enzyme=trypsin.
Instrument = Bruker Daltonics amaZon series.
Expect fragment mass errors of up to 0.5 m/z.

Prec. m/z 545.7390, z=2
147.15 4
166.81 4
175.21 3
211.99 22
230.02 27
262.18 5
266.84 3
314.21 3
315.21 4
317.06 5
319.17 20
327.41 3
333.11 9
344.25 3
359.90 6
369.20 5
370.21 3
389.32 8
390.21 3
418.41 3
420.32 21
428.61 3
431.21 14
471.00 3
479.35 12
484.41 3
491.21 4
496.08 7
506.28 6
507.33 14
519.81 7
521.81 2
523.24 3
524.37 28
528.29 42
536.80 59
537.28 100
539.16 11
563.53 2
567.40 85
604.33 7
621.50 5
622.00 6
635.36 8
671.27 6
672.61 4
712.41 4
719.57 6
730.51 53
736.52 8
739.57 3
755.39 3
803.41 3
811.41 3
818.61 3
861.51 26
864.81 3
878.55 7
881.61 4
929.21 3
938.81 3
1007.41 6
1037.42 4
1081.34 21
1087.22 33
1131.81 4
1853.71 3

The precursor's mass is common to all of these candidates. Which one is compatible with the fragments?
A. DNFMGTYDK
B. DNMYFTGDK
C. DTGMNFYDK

B. The b and y ion matches total 5 for A, 11 for B and 2 for C.

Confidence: almost certain, 99%
Assignments: y1 at 147.15 | b2-18 at 211.99 | b2 at 230.02 | y2 at 262.18 | y3 at 319.17 | a3 at 333.11 | b3-17 at 344.25 | y4 at 420.32 | y7^2 at 431.21 | y8-18^2 at 479.35 | b4-18 at 506.28 | b4-17 at 507.33 | b4 at 524.37 | precursor-18^2 at 536.80 | y5 at 567.40 | b5 at 671.27 | y6-18 at 712.41 | y6 at 730.51 | b6-17 at 755.39 | b7-18 at 811.41 | y7 at 861.51